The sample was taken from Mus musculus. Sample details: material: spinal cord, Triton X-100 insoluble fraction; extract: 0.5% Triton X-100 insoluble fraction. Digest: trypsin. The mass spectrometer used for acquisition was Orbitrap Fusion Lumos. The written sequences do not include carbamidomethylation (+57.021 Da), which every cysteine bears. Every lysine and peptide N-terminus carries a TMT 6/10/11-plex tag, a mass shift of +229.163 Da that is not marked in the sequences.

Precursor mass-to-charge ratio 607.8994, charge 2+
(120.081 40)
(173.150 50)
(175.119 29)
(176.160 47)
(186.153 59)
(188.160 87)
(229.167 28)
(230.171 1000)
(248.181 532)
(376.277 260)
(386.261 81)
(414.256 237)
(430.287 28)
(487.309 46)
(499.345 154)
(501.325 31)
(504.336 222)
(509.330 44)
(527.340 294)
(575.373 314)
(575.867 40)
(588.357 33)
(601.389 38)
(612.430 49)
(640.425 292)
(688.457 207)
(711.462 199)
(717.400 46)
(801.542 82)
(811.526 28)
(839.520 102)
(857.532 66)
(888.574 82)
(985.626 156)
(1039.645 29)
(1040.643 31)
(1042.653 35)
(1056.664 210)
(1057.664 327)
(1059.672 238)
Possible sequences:
1. PSLLAQK | 0.99
Modified residues: only the fixed ones | Molecular formula: C50[13C]8H101N11[15N]2O14 | Theoretical neutral mass: 1213.7800 Da | Intensity explained: 63% | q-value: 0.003 | From protein: AP-2 complex subunit mu (Ap2m1, P84091) | Position in protein: 313-319 | Species: Mus musculus | Precursor neutral mass: 1213.784 Da | Order taken from the database: none
Marked peaks:
| m/z | ion |
|---|---|
| 230.171 | cleaved tag |
| 376.277 | y(1)+ |
| 386.261 | a(2)+ |
| 414.256 | b(2)+ |
| 487.309 | y(2)-NH3+ |
| 499.345 | a(3)+ |
| 504.336 | y(2)+ |
| 509.330 | b(3)-H2O+ |
| 527.340 | b(3)+ |
| 575.373 | y(3)+ |
| 612.430 | a(4)+ |
| 640.425 | b(4)+ |
| 688.457 | y(4)+ |
| 711.462 | b(5)+ |
| 801.542 | y(5)+ |
| 811.526 | a(6)+ |
| 839.520 | b(6)+ |
| 888.574 | y(6)+ |